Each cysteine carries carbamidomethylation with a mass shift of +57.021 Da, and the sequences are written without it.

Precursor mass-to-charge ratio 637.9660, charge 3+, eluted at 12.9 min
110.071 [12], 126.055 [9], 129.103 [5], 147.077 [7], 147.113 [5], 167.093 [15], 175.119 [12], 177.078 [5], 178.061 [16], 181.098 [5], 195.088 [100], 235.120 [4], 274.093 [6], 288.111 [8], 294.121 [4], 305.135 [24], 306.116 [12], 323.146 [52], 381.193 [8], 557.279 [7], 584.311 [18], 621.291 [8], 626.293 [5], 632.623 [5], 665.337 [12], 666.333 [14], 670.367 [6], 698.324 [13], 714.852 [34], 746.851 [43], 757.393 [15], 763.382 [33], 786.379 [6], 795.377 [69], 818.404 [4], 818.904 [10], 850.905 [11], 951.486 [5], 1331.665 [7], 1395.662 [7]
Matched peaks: 175.119: y1 +R | 557.279: y5 | 670.367: y6 +L | 757.393: y7 +S | 698.324: y13(2+) | 746.851: y14(2+) +P | 795.377: y15(2+) +P | 195.088: b2 +GH | 323.146: b3 +Q | 714.852: y14-CH4SO(2+) | 763.382: y15-CH4SO(2+) | 786.379: y15-H2O(2+) | 177.078: b2-H2O | 305.135: b3-H2O | 306.116: b3-NH3 | 167.093: a2 | 110.071: imm(H)
Top hit: GHQPPPEM[+15.9949]AGHSLASSHR (prob. 0.99)
Molecular formula: C79H122N28O26S
Calculated mass: 1910.8806 Da
Mass error: -2.3 ppm
Bond coverage: 8 of 17
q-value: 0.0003
Protein: Calsyntenin-3 (CLSTN3, Q9BQT9)
Protein positions: 823-840
Protein's organism: Homo sapiens
Precursor neutral mass: 1910.876 Da
Order not shown by the fragments: G1-H2, P6-H11, A14-H17

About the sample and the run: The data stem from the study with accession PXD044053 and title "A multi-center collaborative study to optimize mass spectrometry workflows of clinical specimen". Source organism: Homo sapiens. The peptides result from digestion with trypsin. The peptide ions were fragmented by HCD.